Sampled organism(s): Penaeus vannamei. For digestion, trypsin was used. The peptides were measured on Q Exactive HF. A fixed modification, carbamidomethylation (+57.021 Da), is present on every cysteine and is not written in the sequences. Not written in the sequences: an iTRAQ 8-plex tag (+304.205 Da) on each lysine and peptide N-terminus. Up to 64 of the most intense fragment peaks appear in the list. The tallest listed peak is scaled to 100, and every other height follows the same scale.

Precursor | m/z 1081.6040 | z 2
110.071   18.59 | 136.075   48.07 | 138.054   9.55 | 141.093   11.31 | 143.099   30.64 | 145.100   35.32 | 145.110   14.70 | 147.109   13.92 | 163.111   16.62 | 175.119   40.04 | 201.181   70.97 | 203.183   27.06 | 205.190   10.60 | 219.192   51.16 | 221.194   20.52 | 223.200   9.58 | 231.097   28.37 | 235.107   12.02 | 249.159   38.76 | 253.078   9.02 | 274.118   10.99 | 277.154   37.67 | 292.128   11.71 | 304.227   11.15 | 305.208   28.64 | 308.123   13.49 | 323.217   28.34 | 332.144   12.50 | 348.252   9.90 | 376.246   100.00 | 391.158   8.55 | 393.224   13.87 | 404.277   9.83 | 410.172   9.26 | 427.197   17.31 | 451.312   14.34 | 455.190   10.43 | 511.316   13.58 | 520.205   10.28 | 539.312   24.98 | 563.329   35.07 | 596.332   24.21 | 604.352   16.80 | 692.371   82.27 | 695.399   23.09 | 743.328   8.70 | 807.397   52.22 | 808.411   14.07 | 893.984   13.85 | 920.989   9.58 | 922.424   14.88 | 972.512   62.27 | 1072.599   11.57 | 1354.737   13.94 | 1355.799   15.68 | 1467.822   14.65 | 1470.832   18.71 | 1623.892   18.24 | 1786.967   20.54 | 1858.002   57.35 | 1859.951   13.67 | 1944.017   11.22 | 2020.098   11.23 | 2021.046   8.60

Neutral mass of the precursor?
The value is 2161.193 Da, the product of (m/z − 1.00728) and 2.

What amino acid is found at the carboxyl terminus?
R, arginine.

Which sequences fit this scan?
AYGVLKDDEGIAFR
Estimated probability: 99%

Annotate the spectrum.
| m/z | ion |
|---|---|
| 136.075 | imm(Y) |
| 175.119 | y1 |
| 348.252 | a1 |
| 376.246 | b1 |
| 393.224 | y3 |
| 511.316 | a2 |
| 539.312 | b2 |
| 563.329 | y5 |
| 596.332 | b3 |
| 692.371 | y6 |
| 695.399 | b4 |
| 807.397 | y7 |
| 893.984 | y13 2+ |
| 922.424 | y8 |
| 1072.599 | precursor-H2O 2+ |
| 1354.737 | y9 |
| 1355.799 | b7 |
| 1467.822 | y10 |
| 1470.832 | b8 |
| 1623.892 | y12 |
| 1786.967 | y13 |

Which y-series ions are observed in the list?
y1, y3, y5, y6, y7, y8, y9, y10, y12 and y13.